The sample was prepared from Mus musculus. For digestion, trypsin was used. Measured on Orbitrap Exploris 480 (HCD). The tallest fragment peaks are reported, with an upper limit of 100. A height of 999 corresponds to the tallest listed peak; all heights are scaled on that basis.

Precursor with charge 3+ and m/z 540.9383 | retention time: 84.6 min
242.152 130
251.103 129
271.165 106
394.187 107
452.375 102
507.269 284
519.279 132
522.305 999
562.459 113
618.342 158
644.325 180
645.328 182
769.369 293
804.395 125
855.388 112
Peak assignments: b7 769.37, b5 507.27, y6 618.34, y5 519.28, b4 394.19
Top hit: HANALFDYAVTGDVK
Probability: 90%
Alternative assignments: none close
Modifications: none | Monoisotopic mass: 1619.7944 Da | Share of listed intensity explained: 31% | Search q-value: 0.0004 | Order not fixed by the main ion series: H1-A4, F6-D7, Y8-A9, T11-K15